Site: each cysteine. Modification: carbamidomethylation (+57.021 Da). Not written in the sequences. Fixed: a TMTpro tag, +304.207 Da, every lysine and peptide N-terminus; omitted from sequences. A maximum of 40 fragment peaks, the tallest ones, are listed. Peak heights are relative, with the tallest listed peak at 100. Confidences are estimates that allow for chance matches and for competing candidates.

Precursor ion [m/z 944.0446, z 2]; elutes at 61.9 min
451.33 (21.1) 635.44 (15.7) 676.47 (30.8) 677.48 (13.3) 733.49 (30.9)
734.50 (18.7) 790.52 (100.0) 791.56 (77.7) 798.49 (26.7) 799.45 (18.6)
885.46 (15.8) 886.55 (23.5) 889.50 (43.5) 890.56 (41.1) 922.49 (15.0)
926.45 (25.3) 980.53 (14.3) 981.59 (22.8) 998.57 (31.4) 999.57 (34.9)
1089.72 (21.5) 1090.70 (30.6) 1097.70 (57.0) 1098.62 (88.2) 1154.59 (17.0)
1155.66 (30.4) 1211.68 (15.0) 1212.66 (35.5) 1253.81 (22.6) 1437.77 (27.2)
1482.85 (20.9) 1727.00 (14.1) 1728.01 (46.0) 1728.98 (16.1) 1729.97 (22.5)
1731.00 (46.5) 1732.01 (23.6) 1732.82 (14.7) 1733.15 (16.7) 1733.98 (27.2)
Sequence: TTQYSIVGGPQK (0.99)
Modifications: only the fixed ones; Precursor error: -0.6 ppm; Explained intensity: 41%; Backbone bonds with an ion: 8 of 11; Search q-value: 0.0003; From protein: UPF0182 protein KY5_5326 (KY5_5326, A0A291QFT9); Location: 492-503; Protein's organism: Streptomyces formicae; Precursor neutral mass: 1886.075 Da; Order not fixed by the main ion series: T1-Q3, P10-Q11
Peak labels: 451.33 is y1; 635.44 is b3; 676.47 is y3; 677.48 is y3 13C; 733.49 is y4; 734.50 is y4 13C; 790.52 is y5; 798.49 is b4; 885.46 is b5; 889.50 is y6; 980.53 is b6-H2O; 981.59 is b6-NH3; 998.57 is b6; 1089.72 is y8; 1097.70 is b7; 1154.59 is b8; 1211.68 is b9

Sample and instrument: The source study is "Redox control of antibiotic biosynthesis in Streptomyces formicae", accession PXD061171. The sample was sourced from Streptomyces formicae. Sample details: material: whole-cell biomass; medium: SFM agar; time: 5 days growth. Digestion was done with trypsin. Measured on Orbitrap Eclipse (CID). Fragment tolerance: 0.5 m/z.